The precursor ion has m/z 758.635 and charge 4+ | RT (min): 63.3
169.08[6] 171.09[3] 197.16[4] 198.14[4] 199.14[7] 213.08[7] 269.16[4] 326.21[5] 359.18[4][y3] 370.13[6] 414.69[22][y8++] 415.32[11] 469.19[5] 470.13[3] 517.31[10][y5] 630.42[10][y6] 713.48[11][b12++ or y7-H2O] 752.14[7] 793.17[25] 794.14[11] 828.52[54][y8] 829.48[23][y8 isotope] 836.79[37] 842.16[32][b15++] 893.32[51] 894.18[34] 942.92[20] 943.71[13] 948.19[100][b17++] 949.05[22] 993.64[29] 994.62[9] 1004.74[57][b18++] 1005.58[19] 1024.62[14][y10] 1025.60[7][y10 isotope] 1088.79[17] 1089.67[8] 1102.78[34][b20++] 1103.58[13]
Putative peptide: RRSQFFEQGSSDSVAPDLPVPTLSAPSR 0.90
Bond coverage: 7 of 27; From protein: LIM domain only 7 (Lmo7, E9PYF4); Location: 1189-1216; Organism: Mus musculus

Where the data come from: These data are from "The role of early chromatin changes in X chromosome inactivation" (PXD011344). The sample originates from Mus musculus. Sample details: strain: TX1072 female embryonic stem cell line or derived clone; material: embryonic stem cell nuclear extract; extract: anti-FLAG immunoprecipitation, on-bead digest. Peptides were generated by digestion with trypsin. Run on Orbitrap Fusion, fragmented with HCD. Low-resolution MS/MS; allow 0.5 m/z on fragment masses.